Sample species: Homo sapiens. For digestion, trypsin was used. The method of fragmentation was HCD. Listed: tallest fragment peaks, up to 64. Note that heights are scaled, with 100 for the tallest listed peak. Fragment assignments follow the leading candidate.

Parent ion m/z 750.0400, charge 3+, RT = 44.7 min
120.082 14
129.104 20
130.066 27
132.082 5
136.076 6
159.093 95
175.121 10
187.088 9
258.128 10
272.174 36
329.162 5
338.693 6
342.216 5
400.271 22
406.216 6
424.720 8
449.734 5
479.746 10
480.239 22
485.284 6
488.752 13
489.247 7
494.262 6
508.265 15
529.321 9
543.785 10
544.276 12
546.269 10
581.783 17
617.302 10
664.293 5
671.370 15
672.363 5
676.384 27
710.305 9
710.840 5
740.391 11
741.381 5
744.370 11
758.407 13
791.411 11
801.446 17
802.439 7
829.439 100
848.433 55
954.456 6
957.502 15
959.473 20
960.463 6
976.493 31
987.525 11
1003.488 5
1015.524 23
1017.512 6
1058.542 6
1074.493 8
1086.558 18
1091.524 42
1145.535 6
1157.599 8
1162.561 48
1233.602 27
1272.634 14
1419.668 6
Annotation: {"175.121": "y1 +R", "272.174": "y2 +P", "400.271": "y3 +K", "529.321": "y4 +E", "676.384": "y5 +F", "338.693": "y5^2", "791.411": "y6 +D", "848.433": "y7 +G", "424.720": "y7^2", "976.493": "y8 +Q", "488.752": "y8^2", "1091.524": "y9 +D", "546.269": "y9^2", "1162.561": "y10 +A", "581.783": "y10^2", "1233.602": "y11 +A", "617.302": "y11^2", "1419.668": "y12 +W", "485.284": "b5", "671.370": "b6 +W", "758.407": "b7 +S", "829.439": "b8 +A", "1015.524": "b9 +W", "508.265": "b9^2", "1086.558": "b10 +A", "543.785": "b10^2", "1157.599": "b11 +A", "1272.634": "b12 +D", "959.473": "y8-NH3", "479.746": "y8-H2O^2", "480.239": "y8-NH3^2", "1074.493": "y9-NH3", "1145.535": "y10-NH3", "740.391": "b7-H2O", "741.381": "b7-NH3", "406.216": "b8-H2O^2", "801.446": "a8", "987.525": "a9", "744.370": "p-NH3^3", "258.128": "internal AW", "329.162": "internal AAW", "120.082": "imm(F)", "159.093": "imm(W)"}
Likeliest peptide: SRVAAWSAWAADQGDFEKPR (confidence 99%)
Modifications: none | Theoretical neutral mass: 2247.0821 Da | Explained intensity: 83% | Cleavages seen: 15 of 19 | Protein: Epidermal growth factor receptor kinase substrate 8 (EPS8, Q12929) | Precursor neutral mass: 2247.098 Da